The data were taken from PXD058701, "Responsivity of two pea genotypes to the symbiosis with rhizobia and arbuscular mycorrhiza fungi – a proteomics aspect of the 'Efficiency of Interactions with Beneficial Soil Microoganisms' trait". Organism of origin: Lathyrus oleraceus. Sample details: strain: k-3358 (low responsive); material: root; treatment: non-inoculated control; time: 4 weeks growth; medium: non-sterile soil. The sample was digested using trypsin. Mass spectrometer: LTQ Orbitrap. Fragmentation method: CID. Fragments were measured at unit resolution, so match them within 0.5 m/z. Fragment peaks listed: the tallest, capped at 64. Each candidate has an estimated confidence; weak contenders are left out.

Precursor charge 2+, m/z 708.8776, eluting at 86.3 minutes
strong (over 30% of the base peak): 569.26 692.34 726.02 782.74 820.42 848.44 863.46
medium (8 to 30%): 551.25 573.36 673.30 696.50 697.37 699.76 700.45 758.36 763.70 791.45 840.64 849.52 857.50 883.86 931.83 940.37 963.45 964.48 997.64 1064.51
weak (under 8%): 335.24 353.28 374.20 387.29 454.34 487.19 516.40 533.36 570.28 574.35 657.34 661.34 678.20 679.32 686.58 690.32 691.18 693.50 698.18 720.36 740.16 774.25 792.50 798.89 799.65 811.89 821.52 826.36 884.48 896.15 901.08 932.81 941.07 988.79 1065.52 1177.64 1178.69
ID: [-17.0265]-QKLTDGAFGEVLR (confidence 99%)
Modified residues: cyclisation to pyroglutamate on the N-terminus
Share of listed intensity explained: 35%
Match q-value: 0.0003
Precursor neutral mass: 1415.741 Da
Ions assigned: 387.29 y_3 +VLR, 516.40 y_4 +E, 573.36 y_5 +G, 720.36 y_6 +F, 791.45 y_7 +A, 848.44 y_8 +G, 963.45 y_9 +D, 1064.51 y_10 +T, 1177.64 y_11 +L, 353.28 b_3 +[-17.0265]-QKL, 454.34 b_4 +T, 569.26 b_5 +D, 697.37 b_7 +GA, 335.24 b_3-H2O, 551.25 b_5-H2O, 679.32 b_7-H2O, 826.36 b_8-H2O, 884.48 b_9-NH3, 699.76 parent-H2O 2+, 570.28 b_5 isotope, 574.35 y_5 isotope, 698.18 b_7 isotope, 792.50 y_7 isotope, 849.52 y_8 isotope, 964.48 y_9 isotope, 1065.52 y_10 isotope, 1178.69 y_11 isotope